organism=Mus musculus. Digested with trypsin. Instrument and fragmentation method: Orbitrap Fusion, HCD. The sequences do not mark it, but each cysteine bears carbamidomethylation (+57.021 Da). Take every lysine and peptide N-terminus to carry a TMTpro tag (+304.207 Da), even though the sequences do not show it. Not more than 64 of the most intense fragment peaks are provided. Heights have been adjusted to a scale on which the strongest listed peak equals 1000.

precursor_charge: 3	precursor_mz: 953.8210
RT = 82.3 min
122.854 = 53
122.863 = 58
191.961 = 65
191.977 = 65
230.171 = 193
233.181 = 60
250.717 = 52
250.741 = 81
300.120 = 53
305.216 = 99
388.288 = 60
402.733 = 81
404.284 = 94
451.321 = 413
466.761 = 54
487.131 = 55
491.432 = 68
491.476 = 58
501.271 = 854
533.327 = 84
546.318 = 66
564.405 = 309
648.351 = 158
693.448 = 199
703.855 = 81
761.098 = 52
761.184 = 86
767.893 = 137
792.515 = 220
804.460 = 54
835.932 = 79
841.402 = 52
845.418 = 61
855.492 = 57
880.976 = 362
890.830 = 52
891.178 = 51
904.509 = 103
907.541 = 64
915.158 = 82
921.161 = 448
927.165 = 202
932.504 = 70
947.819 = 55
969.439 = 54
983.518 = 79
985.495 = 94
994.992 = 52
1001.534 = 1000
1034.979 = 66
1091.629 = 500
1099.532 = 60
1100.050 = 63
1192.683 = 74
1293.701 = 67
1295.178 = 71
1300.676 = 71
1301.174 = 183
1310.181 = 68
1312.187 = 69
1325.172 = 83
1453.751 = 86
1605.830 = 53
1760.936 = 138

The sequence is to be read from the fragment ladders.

At charge 3+, a precursor m/z of 953.8210 gives a neutral mass of 2858.441 Da.

y fragments, read from the C-terminus, starting with one water and one proton (19.018):
y1 451.321: +432.303 = K(+304.21)
y2 564.405: +113.084 = L/I
y3 693.448: +129.043 = E
y4 792.515: +99.067 = V
y5 907.541: +115.026 = D
y7 1091.629: +184.088 = possibly P + S (order not shown)
y8 1192.683: +101.054 = T
y10 1453.751: +261.068 = possibly C(+57.02) + T, or M(+15.99) + N (order not shown)
y 1760.936: +307.185 = an open gap
Remainder from the last y ion to MH+: 1098.51 = an open gap

We read the b series from the N-terminus, starting from a proton (1.007):
b1 404.284: +403.277 = V with the terminal +304.21
b2 533.327: +129.043 = E
b3 648.351: +115.024 = D
b4 804.460: +156.109 = R
b5 932.504: +128.044 = Q

b 932.504 plus y 1760.936 differs from the neutral mass plus two protons by 167.02 = S(+79.97)

Partial sequence: VEDRQS(+79.97)<307.185><261.068>T<184.088>DVELK. Any L could be I.

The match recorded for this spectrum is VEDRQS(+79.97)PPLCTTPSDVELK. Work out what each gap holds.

Gap 307.185 -> PPL (307.190)
Gap 261.068 -> C(+57.02)T (261.078)
Gap 184.088 -> PS (184.085)
Its calculated mass is 2858.438 Da, and the precursor gives 2858.441.

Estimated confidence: 0.99
Fragment ions:
1001.53: b(6)-H3PO4
501.27: b(6)-H3PO4^2
1091.63: y(7)
921.16: parent-H3PO4^3
451.32: y(1)
880.98: y(13)^2
564.41: y(2)
792.52: y(4)
693.45: y(3)
648.35: b(3)
1760.94: y(13)
305.22: tag ion
404.28: b(1)
985.50: b(15)-H3PO4^2
1453.75: y(10)
533.33: b(2)
402.73: b(4)^2
703.86: b(9)^2
835.93: b(12)-H3PO4^2
1192.68: y(8)
932.50: b(5)
546.32: y(7)^2
907.54: y(5)
947.82: parent-H2O^3
804.46: b(4)
466.76: b(5)^2
300.12: internal PSD